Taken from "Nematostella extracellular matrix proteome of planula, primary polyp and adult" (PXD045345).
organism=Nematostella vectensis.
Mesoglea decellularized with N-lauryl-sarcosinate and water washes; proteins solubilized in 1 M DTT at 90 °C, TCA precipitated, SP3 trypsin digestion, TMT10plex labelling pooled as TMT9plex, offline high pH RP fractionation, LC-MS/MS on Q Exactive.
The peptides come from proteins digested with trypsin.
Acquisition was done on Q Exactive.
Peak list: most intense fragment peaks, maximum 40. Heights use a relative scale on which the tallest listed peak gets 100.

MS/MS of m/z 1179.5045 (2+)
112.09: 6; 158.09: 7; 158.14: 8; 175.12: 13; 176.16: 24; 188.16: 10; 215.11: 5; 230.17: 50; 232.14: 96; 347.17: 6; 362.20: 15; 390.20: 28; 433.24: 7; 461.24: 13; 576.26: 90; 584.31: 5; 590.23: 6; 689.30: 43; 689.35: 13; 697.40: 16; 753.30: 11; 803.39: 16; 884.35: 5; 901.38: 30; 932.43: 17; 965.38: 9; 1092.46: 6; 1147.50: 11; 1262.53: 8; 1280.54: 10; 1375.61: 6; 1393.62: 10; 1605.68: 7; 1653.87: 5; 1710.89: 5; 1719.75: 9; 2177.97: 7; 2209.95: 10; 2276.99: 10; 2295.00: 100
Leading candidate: [TMT6plex]-C[Carbamidomethyl]ADINEC[Carbamidomethyl]STIPDVC[Carbamidomethyl]M[Oxidation]N[Deamidated]GR
How sure: 0.99
Molecular formula: C89[13C]4H153N26[15N]O36S4; Precursor mass error: -0.6 ppm; Bond coverage: 13 of 17; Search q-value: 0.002; Precursor neutral mass: 2356.994 Da; Order taken from the database: S8-T9, P11-D12, V13-M15
Peak assignments:
112.09  imm R-NH3
158.09  y1-NH3
175.12  y1
215.11  y2-NH3
230.17  intact tag
232.14  y2
347.17  y3
362.20  a1
390.20  b1
433.24  a2
461.24  b2
576.26  b3
590.23  y5-CH4SO
689.30  y6-CH4SO
689.35  b4
753.30  y6
803.39  b5
901.38  y8-CH4SO
932.43  b6
965.38  y8
1092.46  b7
1147.50  parent-CH4SO++
1262.53  b9-H2O
1280.54  b9
1375.61  b10-H2O
1393.62  b10